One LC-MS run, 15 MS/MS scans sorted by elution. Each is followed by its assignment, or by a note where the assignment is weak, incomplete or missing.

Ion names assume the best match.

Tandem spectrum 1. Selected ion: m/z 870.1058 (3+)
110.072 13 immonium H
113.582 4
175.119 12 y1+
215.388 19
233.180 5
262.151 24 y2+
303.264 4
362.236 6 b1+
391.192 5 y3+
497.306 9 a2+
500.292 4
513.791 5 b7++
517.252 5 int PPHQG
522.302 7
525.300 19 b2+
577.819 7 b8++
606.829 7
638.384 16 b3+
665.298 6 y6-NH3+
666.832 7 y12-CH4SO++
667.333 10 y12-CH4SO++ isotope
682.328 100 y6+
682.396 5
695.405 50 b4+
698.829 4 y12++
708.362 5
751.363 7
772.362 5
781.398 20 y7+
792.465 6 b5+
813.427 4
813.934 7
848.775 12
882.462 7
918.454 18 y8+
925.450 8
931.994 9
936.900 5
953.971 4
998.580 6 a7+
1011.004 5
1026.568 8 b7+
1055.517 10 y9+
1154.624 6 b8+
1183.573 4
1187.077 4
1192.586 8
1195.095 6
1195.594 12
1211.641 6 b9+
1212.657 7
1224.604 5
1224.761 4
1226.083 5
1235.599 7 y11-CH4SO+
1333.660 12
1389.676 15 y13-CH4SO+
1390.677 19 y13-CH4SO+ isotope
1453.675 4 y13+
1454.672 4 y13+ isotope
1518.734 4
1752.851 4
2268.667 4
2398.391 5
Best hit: (+304.21)-GYLGPPHQGPPM(+15.99)HHVPGHESR picked at isotope +1, probability 98%

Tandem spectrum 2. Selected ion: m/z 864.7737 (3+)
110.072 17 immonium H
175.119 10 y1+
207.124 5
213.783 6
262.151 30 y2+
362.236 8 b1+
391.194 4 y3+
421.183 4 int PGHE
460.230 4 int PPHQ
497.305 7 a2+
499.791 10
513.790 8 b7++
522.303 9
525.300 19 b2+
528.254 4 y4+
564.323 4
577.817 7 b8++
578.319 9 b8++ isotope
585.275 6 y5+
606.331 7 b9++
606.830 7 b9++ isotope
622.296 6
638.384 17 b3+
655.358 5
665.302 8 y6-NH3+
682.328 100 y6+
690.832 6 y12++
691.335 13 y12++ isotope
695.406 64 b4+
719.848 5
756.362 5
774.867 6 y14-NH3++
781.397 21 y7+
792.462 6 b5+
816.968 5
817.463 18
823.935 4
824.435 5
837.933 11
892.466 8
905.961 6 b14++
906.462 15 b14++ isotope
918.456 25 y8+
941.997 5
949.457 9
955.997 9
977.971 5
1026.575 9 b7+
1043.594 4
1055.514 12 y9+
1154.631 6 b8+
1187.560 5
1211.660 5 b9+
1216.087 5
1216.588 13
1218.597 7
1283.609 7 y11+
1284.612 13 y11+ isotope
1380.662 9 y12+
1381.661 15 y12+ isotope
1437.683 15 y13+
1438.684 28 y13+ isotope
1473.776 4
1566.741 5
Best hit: (+304.21)-GYLGPPHQGPPMHHVPGHESR picked at isotope +1, probability 99%

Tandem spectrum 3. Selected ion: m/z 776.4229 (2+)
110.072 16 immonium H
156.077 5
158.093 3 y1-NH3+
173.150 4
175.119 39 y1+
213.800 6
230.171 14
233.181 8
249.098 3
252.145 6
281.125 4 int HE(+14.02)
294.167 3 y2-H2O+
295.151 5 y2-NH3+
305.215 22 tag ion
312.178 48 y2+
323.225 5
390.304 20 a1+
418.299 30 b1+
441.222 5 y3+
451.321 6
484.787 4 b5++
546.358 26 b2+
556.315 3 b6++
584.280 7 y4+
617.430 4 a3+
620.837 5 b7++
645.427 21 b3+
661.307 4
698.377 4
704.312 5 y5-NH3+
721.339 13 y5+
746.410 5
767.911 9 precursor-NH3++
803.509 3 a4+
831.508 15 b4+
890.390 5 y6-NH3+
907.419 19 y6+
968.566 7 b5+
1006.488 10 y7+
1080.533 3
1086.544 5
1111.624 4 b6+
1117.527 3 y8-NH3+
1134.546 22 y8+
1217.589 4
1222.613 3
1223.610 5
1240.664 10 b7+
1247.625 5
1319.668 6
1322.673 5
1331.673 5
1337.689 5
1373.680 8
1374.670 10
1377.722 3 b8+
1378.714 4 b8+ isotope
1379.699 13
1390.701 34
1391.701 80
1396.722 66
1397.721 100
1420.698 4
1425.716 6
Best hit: (+304.21)-IQVWHE(+14.02)EHR, probability 90%

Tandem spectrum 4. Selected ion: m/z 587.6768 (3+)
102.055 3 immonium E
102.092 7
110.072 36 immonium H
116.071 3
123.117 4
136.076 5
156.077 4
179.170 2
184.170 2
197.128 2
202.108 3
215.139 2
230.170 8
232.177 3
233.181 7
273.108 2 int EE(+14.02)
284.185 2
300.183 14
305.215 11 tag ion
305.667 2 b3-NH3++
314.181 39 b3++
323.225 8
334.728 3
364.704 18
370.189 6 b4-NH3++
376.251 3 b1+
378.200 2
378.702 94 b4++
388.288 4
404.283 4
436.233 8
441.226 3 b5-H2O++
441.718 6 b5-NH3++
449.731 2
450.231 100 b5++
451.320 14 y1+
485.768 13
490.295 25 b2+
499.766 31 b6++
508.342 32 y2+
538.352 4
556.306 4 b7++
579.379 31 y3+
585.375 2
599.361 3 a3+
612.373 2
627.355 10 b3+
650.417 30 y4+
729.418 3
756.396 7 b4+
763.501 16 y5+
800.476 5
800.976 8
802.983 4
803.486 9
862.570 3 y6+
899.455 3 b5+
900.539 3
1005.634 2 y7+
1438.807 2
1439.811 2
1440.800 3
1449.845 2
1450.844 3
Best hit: (+304.21)-ANHEE(+14.02)VLAAGK(+304.21), probability 90%

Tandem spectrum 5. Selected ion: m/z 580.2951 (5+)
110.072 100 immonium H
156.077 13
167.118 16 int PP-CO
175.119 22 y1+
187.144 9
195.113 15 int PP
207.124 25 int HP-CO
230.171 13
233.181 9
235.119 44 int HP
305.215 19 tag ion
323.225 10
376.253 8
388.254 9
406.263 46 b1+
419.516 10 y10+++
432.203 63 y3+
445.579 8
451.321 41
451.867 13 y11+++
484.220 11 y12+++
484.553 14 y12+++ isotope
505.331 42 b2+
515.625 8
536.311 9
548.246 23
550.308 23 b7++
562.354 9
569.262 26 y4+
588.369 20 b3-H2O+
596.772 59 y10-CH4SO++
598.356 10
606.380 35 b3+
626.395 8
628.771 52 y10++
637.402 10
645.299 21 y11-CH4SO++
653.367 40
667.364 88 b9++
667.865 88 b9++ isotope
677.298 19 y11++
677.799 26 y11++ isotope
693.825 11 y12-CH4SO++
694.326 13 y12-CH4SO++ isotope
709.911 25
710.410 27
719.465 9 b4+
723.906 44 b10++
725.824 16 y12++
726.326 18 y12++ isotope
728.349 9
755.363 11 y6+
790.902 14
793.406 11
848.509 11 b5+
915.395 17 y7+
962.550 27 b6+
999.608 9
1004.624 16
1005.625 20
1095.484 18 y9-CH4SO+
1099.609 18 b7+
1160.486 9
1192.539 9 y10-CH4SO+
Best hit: (+304.21)-TVTIENHPHLPPPPM(+15.99)C(+57.02)SVHPC(+57.02)R picked at isotope +1, probability 98%

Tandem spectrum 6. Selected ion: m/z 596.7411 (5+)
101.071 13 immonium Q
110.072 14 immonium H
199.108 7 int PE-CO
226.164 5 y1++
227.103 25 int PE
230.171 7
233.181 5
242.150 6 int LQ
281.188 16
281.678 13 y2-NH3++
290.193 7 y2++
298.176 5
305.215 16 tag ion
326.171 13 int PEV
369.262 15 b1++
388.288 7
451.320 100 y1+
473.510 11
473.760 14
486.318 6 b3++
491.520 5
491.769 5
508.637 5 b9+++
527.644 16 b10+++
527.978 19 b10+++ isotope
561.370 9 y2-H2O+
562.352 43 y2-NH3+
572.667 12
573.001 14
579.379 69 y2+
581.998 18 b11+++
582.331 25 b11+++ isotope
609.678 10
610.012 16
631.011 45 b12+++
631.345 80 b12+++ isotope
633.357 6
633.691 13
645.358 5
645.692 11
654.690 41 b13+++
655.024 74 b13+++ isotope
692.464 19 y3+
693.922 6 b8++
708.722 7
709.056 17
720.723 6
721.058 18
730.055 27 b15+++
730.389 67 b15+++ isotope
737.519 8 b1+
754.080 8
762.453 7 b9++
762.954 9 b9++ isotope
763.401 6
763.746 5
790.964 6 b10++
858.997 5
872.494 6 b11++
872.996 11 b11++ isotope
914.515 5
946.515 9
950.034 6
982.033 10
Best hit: (+304.21)-K(+304.21)PHASVGTHGYM(+15.99)APEVLQK(+304.21) picked at isotope +1, probability 98%

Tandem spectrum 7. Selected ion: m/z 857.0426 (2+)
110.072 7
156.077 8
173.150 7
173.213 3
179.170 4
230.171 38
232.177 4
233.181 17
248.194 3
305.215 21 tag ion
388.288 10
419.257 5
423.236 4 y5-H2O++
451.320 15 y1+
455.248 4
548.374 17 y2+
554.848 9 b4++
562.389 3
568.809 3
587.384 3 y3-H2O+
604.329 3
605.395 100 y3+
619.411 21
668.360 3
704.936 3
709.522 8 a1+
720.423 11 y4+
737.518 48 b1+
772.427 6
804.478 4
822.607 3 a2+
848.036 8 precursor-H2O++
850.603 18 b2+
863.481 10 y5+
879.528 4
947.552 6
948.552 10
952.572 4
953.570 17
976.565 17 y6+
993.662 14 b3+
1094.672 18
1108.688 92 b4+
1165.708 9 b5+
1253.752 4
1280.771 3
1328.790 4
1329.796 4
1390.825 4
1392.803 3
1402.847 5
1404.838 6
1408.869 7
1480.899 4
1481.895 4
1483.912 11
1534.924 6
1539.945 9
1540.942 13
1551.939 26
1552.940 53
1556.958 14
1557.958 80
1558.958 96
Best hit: (+304.21)-K(+304.21)LE(+14.02)DGPK(+304.21), probability 90%

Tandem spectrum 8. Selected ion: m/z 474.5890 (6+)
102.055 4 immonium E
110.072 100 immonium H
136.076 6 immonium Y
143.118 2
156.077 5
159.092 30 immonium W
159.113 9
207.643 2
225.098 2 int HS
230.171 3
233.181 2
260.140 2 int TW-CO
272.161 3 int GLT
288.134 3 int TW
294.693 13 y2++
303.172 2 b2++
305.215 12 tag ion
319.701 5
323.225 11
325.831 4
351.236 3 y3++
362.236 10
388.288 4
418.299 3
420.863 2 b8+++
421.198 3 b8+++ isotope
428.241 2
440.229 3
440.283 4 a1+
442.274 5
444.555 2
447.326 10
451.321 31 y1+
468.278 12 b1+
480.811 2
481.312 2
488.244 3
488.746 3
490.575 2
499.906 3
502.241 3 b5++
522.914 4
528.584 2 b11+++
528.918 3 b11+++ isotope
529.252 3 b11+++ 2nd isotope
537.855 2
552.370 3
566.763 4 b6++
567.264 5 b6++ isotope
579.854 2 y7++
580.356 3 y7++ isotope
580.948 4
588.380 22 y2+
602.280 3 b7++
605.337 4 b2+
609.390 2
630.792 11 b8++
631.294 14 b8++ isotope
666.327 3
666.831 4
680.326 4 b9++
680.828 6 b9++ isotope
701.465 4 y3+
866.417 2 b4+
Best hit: (+304.21)-YHC(+57.02)THEAGVHSVGLTWIHK(+304.21) picked at isotope +2, probability 99%

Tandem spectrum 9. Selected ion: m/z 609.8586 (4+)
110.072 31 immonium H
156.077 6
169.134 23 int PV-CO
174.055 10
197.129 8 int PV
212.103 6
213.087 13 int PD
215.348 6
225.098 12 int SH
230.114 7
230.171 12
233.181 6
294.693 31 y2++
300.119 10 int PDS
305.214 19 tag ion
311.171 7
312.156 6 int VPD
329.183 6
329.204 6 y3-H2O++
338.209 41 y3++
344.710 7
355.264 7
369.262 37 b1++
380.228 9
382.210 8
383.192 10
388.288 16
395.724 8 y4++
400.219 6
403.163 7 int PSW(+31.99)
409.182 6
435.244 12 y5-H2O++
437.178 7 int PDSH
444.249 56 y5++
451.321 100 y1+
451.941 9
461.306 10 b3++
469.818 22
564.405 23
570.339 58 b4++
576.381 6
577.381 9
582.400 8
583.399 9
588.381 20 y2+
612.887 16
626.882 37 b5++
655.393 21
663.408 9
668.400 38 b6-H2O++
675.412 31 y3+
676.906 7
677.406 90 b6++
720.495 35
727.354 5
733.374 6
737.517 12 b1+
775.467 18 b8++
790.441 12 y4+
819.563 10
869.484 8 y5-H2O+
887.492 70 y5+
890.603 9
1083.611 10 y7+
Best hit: (+304.21)-K(+304.21)PSW(+31.99)LTPVPDSHK(+304.21), probability 90%

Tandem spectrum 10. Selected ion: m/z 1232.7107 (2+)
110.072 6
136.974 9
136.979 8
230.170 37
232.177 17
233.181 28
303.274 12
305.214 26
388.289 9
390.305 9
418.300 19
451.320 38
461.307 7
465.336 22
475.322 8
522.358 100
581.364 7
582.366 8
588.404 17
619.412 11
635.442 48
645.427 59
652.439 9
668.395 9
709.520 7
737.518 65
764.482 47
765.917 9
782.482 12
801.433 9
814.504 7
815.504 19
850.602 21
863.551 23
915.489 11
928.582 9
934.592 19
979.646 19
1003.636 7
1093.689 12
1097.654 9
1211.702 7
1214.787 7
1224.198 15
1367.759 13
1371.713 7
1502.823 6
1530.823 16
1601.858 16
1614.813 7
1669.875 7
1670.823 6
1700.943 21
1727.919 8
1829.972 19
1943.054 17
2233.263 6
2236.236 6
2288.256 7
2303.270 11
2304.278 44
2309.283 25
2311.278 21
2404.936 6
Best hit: no confident match

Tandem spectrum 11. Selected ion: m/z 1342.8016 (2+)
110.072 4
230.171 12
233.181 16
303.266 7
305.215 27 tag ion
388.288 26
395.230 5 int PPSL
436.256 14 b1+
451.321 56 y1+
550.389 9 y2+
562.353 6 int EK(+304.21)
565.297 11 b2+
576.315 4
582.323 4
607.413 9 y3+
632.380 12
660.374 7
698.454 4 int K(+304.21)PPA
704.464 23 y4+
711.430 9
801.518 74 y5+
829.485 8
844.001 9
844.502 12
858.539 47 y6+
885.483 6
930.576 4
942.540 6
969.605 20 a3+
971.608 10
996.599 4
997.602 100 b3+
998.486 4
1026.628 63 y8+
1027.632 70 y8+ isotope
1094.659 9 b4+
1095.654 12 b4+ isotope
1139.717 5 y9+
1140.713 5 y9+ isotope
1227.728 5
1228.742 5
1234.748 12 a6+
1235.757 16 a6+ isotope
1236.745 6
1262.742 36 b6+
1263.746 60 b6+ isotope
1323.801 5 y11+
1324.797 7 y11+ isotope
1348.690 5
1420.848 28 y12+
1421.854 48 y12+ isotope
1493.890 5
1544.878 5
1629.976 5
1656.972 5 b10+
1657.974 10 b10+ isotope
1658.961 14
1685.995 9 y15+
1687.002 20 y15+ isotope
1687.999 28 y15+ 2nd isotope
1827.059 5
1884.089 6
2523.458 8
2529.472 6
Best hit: (+304.21)-MEK(+304.21)PPAPPSLPAGPPGVK(+304.21) picked at isotope +2, probability 99%

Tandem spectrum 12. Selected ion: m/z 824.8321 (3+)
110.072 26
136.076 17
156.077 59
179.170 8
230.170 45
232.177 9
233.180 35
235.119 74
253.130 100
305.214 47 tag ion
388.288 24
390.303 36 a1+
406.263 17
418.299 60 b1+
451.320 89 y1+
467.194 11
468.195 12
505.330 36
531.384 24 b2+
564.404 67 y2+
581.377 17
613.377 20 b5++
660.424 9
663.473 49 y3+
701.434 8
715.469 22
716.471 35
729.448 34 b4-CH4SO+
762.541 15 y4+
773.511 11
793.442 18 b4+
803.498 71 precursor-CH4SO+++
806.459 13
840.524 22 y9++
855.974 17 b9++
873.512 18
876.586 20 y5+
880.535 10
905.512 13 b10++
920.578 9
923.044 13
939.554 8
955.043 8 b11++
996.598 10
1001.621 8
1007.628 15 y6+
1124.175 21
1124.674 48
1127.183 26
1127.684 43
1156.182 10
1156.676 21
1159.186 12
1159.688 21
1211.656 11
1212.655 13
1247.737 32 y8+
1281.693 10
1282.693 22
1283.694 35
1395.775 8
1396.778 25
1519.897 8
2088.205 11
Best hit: (+304.21)-ILM(+15.99)DK(+304.21)PE(+14.02)MNVVLK(+304.21), probability 90%

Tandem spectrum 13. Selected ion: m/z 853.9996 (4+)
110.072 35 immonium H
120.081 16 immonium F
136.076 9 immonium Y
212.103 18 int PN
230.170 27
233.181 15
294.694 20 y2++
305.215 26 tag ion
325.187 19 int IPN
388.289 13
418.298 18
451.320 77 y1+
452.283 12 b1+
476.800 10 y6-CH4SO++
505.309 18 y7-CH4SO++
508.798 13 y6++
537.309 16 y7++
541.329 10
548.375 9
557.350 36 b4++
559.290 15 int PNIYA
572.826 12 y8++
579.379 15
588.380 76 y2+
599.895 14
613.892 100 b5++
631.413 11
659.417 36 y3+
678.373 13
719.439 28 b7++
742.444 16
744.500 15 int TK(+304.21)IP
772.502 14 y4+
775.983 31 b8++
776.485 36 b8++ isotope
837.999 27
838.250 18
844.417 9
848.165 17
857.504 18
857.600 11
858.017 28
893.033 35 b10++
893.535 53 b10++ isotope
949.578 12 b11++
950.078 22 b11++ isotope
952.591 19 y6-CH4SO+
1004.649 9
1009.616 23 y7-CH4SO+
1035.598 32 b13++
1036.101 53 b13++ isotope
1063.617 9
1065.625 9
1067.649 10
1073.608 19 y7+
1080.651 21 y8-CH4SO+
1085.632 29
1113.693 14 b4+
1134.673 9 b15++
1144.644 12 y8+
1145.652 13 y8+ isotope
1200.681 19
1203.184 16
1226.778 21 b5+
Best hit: (+304.21)-FQTK(+304.21)IPNIYAIGDVVAGPM(+15.99)LAHK(+304.21) picked at isotope +1, probability 98%

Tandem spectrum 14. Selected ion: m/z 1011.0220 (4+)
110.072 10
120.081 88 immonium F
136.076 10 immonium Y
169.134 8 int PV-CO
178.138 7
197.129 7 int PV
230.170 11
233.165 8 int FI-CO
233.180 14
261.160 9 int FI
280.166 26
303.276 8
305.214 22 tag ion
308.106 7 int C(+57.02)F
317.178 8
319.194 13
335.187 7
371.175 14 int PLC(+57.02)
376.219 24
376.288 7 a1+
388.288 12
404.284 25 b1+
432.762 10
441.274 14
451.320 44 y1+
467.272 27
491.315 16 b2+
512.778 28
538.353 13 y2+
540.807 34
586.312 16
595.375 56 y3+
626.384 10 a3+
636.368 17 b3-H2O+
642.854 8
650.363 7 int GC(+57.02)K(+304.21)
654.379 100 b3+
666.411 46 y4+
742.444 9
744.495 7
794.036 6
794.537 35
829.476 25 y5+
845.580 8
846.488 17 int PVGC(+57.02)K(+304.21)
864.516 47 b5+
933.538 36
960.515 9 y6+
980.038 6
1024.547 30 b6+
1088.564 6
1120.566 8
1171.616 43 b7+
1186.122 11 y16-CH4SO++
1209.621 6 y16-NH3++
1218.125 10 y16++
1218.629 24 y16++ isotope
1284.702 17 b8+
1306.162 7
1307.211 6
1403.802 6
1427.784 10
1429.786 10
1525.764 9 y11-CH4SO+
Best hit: (+304.21)-VSYPLC(+57.02)FIFSSPVGC(+57.02)K(+304.21)PEQQM(+15.99)MYAGSK(+304.21) picked at isotope +1, probability 80%

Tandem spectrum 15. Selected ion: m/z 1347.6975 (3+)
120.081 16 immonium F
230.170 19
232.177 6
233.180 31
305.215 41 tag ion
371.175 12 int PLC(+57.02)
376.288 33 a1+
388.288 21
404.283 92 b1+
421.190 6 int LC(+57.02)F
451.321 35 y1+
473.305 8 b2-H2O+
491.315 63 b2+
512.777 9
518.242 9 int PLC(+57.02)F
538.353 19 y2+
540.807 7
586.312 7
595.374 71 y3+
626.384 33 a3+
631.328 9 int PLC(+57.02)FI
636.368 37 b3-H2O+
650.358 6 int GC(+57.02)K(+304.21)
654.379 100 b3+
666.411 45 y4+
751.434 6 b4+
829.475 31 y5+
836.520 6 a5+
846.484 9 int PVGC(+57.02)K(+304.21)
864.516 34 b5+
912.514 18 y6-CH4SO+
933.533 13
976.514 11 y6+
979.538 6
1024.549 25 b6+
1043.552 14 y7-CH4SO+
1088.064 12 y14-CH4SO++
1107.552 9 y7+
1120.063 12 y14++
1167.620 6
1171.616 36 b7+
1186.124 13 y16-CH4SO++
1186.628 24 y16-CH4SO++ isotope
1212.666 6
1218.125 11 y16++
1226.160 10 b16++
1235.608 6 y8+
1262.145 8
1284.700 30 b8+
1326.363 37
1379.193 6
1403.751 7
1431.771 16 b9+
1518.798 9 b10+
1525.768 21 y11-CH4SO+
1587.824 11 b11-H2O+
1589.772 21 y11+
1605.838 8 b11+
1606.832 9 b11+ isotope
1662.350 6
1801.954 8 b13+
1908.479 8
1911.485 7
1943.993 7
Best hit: (+304.21)-VSYPLC(+57.02)FIFSSPVGC(+57.02)K(+304.21)PEQQMM(+15.99)YAGSK(+304.21) picked at isotope +1, probability 90% / (+304.21)-VSYPLC(+57.02)FIFSSPVGC(+57.02)K(+304.21)PEQQM(+15.99)MYAGSK(+304.21) picked at isotope +1, probability 5%
Positional isomers that this scan does not fully resolve.

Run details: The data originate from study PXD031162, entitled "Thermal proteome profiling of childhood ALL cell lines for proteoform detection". The sample material stems from Homo sapiens. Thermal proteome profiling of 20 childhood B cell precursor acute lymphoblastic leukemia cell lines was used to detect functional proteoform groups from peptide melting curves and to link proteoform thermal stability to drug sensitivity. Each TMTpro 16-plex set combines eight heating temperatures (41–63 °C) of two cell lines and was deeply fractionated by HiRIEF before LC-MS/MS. Recorded for this sample: material: cells; health: childhood B cell precursor acute lymphoblastic leukemia; extract: soluble protein after heat treatment; fraction: 55. Protein cleavage by trypsin. Acquisition: HCD on Q Exactive HF.